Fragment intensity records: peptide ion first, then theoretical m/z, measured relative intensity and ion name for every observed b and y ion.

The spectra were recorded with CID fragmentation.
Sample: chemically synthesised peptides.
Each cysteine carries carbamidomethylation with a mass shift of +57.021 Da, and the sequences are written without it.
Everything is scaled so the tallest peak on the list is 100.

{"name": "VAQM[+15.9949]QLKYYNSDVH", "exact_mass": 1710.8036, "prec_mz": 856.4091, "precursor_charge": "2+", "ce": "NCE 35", "peak_list": [[255.145, 11, "y2"], [370.172, 7, "y3"], [457.204, 4, "y4"], [489.758, 2, "b8++"], [513.238, 4, "y8++"], [571.247, 33, "y5"], [574.265, 7, "b5"], [628.311, 9, "b10++"], [687.349, 24, "b6"], [707.327, 20, "y11++"], [729.340, 27, "b12++"], [734.310, 36, "y6"], [771.356, 31, "y12++"], [778.874, 9, "b13++"], [806.875, 42, "y13++"], [815.444, 100, "b7"], [897.374, 73, "y7"], [978.508, 18, "b8"], [1025.469, 49, "y8"], [1138.553, 24, "y9"], [1141.571, 27, "b9"], [1255.614, 7, "b10"], [1266.611, 4, "y10"], [1342.646, 9, "b11"], [1413.647, 4, "y11"], [1457.673, 69, "b12"], [1556.741, 89, "b13"]]}

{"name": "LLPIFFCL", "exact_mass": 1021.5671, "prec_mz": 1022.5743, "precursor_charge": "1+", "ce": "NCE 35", "peak_list": [[439.201, 2, "y3"], [584.381, 7, "b5"], [586.269, 7, "y4"], [731.449, 23, "b6"], [796.406, 100, "y6"], [891.480, 20, "b7"]]}

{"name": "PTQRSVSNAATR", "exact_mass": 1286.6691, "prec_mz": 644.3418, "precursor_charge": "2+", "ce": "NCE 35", "peak_list": [[199.108, 3, "b2"], [276.167, 5, "y2"], [327.166, 5, "b3"], [335.188, 1, "b6++"], [347.204, 7, "y3"], [359.696, 4, "y7++"], [378.704, 3, "b7++"], [418.241, 12, "y4"], [435.725, 5, "b8++"], [471.244, 15, "b9++"], [481.262, 14, "y9++"], [483.267, 26, "b4"], [506.762, 7, "b10++"], [532.284, 12, "y5"], [545.292, 23, "y10++"], [557.286, 8, "b11++"], [570.299, 15, "b5"], [595.815, 12, "y11++"], [619.316, 47, "y6"], [669.368, 12, "b6"], [718.384, 30, "y7"], [756.400, 8, "b7"], [805.416, 100, "y8"], [870.443, 19, "b8"], [941.480, 21, "b9"], [1012.517, 33, "b10"], [1113.565, 42, "b11"]]}

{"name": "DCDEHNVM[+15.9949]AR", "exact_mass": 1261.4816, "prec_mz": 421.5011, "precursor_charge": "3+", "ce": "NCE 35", "peak_list": [[175.119, 2, "y1"], [246.156, 7, "y2"], [276.065, 18, "b2"], [303.655, 2, "y5++"], [329.100, 3, "b5++"], [372.185, 8, "y6++"], [386.122, 4, "b6++"], [391.092, 8, "b3"], [393.191, 16, "y3"], [435.656, 3, "b7++"], [436.706, 17, "y7++"], [492.260, 4, "y4"], [494.219, 100, "y8++"], [509.174, 2, "b8++"], [520.134, 1, "b4"], [574.235, 6, "y9++"], [606.303, 4, "y5"], [657.193, 2, "b5"], [771.236, 1, "b6"]]}

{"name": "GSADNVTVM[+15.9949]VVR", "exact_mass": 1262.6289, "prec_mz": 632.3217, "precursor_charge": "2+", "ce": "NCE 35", "peak_list": [[274.187, 9, "y2"], [331.125, 4, "b4"], [373.256, 10, "y3"], [410.241, 4, "y7++"], [445.168, 5, "b5"], [467.263, 1, "y8++"], [520.291, 36, "y4"], [524.776, 2, "y9++"], [544.236, 23, "b6"], [560.295, 5, "y10++"], [603.811, 3, "y11++"], [619.360, 20, "y5"], [645.284, 3, "b7"], [720.407, 100, "y6"], [744.352, 9, "b8"], [819.476, 16, "y7"], [891.388, 4, "b9"], [933.519, 11, "y8"], [990.456, 6, "b10"], [1048.546, 4, "y9"], [1089.525, 13, "b11"]]}

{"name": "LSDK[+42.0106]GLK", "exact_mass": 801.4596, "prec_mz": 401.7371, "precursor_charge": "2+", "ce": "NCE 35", "peak_list": [[147.113, 8, "y1"], [201.123, 26, "b2"], [260.197, 3, "y2"], [301.679, 3, "y5++"], [316.150, 9, "b3"], [317.218, 13, "y3"], [345.195, 3, "y6++"], [486.256, 5, "b4"], [487.324, 23, "y4"], [543.277, 3, "b5"], [602.351, 100, "y5"], [656.361, 12, "b6"], [689.383, 93, "y6"]]}

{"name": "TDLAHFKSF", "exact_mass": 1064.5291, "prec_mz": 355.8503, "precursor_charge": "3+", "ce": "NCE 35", "peak_list": [[166.086, 7, "y1"], [217.082, 17, "b2"], [253.118, 2, "y2"], [269.635, 6, "b5++"], [330.166, 1, "b3"], [333.174, 10, "y5++"], [368.692, 11, "y6++"], [407.216, 1, "b7++"], [425.235, 100, "y7++"], [450.732, 5, "b8++"], [482.748, 77, "y8++"], [528.282, 4, "y4"], [665.341, 1, "y5"]]}

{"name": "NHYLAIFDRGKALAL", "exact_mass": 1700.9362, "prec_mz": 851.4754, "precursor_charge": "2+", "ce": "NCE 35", "peak_list": [[252.109, 7, "b2"], [415.172, 29, "b3"], [528.257, 18, "b4"], [552.332, 7, "y10++"], [572.377, 4, "y6"], [594.301, 7, "b10++"], [599.294, 25, "b5"], [658.349, 21, "b11++"], [693.867, 32, "b12++"], [712.378, 32, "b6"], [725.924, 4, "y13++"], [728.478, 36, "y7"], [750.410, 75, "b13++"], [785.928, 100, "b14++"], [794.454, 64, "y14++"], [843.505, 39, "y8"], [859.446, 14, "b7"], [974.473, 18, "b8"], [990.573, 32, "y9"], [1103.657, 25, "y10"], [1130.574, 7, "b9"], [1174.694, 36, "y11"], [1287.778, 29, "y12"], [1315.691, 7, "b11"], [1450.842, 25, "y13"]]}

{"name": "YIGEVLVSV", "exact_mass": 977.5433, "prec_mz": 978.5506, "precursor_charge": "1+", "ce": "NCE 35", "peak_list": [[463.219, 3, "b4"], [516.339, 3, "y5"], [562.287, 14, "b5"], [645.382, 3, "y6"], [675.371, 45, "b6"], [702.403, 2, "y7"], [774.440, 100, "b7"], [861.472, 25, "b8"]]}

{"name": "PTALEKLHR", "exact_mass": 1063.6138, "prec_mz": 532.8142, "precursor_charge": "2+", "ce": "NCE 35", "peak_list": [[175.119, 26, "y1"], [199.108, 15, "b2"], [270.145, 24, "b3"], [312.178, 38, "y2"], [341.703, 50, "y5++"], [377.229, 3, "b7++"], [383.229, 18, "b4"], [398.245, 12, "y6++"], [425.262, 62, "y3"], [433.764, 97, "y7++"], [484.288, 91, "y8++"], [512.271, 50, "b5"], [553.357, 100, "y4"], [640.366, 21, "b6"], [682.399, 82, "y5"], [753.451, 29, "b7"], [795.484, 50, "y6"], [866.521, 47, "y7"], [890.509, 50, "b8"], [967.568, 15, "y8"]]}

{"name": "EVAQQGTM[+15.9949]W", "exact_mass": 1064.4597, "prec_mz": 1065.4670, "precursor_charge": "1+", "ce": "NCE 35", "peak_list": [[352.133, 10, "y2"], [428.214, 4, "b4"], [453.180, 6, "y3"], [510.202, 14, "y4"], [556.273, 29, "b5"], [613.294, 6, "b6"], [638.260, 78, "y5"], [714.342, 20, "b7"], [766.319, 70, "y6"], [837.356, 100, "y7"], [861.377, 80, "b8"], [936.424, 2, "y8"]]}

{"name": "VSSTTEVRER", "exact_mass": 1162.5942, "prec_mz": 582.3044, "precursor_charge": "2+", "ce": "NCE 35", "peak_list": [[175.119, 33, "y1"], [187.108, 6, "b2"], [304.162, 22, "y2"], [395.214, 11, "y6++"], [430.727, 11, "b8++"], [445.738, 17, "y7++"], [460.263, 6, "y3"], [476.235, 17, "b5"], [489.254, 56, "y8++"], [532.770, 39, "y9++"], [559.331, 94, "y4"], [688.374, 11, "y5"], [704.346, 11, "b7"], [789.421, 17, "y6"], [860.447, 11, "b8"], [890.469, 11, "y7"], [989.490, 100, "b9"]]}

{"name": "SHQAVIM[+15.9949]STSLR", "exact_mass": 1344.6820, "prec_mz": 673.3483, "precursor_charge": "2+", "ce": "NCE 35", "peak_list": [[225.098, 56, "b2"], [288.203, 6, "y2"], [318.677, 2, "b6++"], [353.157, 34, "b3"], [355.679, 2, "y6++"], [375.235, 11, "y3"], [412.221, 4, "y7++"], [424.194, 32, "b4"], [435.711, 2, "b8++"], [461.755, 2, "y8++"], [476.283, 9, "y4"], [497.273, 3, "y9++"], [523.262, 55, "b5"], [529.750, 10, "b10++"], [561.303, 9, "y10++"], [563.315, 24, "y5"], [586.292, 4, "b11++"], [629.832, 19, "y11++"], [636.346, 29, "b6"], [710.350, 37, "y6"], [783.382, 15, "b7"], [823.434, 89, "y7"], [870.414, 6, "b8"], [922.503, 51, "y8"], [971.461, 8, "b9"], [993.540, 90, "y9"], [1058.494, 9, "b10"], [1121.598, 100, "y10"], [1171.578, 5, "b11"]]}